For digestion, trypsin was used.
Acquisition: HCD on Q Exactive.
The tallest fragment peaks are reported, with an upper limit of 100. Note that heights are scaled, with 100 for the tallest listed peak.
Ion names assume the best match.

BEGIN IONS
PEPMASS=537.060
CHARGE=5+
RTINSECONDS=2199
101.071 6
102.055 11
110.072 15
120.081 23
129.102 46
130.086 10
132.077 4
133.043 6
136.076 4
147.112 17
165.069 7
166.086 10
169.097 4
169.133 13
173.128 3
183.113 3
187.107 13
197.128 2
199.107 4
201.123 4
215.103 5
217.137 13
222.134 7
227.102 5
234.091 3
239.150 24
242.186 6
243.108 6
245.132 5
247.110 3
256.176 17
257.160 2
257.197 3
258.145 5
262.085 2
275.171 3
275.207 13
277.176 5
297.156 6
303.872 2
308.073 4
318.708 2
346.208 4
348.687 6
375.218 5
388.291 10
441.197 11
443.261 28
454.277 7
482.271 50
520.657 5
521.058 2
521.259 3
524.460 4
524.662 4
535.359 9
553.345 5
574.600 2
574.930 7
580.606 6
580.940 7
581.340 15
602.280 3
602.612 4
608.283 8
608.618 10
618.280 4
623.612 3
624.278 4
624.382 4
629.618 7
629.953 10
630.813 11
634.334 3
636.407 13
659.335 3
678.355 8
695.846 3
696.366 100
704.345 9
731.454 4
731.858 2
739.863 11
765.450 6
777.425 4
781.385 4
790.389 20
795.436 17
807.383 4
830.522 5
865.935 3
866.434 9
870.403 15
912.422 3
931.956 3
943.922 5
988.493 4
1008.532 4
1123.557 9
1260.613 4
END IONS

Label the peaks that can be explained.
y(1): 147.112
y(2): 275.207
y(3): 388.291
y(4): 535.359
y(5): 636.407
y(5)^2: 318.708
y(6): 765.450
y(8): 1008.532
y(9): 1123.557
y(10): 1260.613
y(10)^2: 630.813
y(11)^2: 704.345
y(12)^2: 739.863
y(13)^2: 790.389
y(14)^2: 870.403
y(14)^3: 580.606
y(15)^2: 943.922
y(15)^3: 629.618
b(2): 256.176
b(4): 482.271
b(5): 581.340
b(6): 696.366
b(6)^2: 348.687
b(7): 795.436
b(10)^2: 602.280
y(1)-H2O: 129.102
y(1)-NH3: 130.086
y(2)-H2O: 257.197
y(13)-H2O^2: 781.385
b(2)-NH3: 239.150
b(2)-NH3^2: 120.081
b(6)-H2O: 678.355
b(7)-H2O: 777.425
a(4): 454.277
a(5): 553.345
int(VD-CO): 187.107
int(PE-CO): 199.107
int(VD): 215.103
int(PE): 227.102
int(C[Carbamidomethyl]T-CO): 234.091
int(LK): 242.186
int(VM[Oxidation]): 247.110
int(C[Carbamidomethyl]T): 262.085
int(M[Oxidation]C[Carbamidomethyl]): 308.073
int(PEVD): 441.197
imm. E: 102.055
imm. H: 110.072
imm. C(cam): 133.043
y(14)^3 13C: 580.940
y(15)^3 13C: 629.953

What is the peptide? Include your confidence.
VRPEVDVM[Oxidation]C[Carbamidomethyl]TAFHDNEETFLKK
Confidence: 99%

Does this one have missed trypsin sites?
1, after K21.

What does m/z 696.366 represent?
m/z 696.366 is labelled b(6), which refers to the first 6 residues (VRPEVD), charge 1+.

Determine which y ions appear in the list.
y1, y2, y3, y4, y5, y6, y8, y9, y10, y11, y12, y13, y14 and y15.

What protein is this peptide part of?
Albumin (ALB, P02768), residues 140 to 161.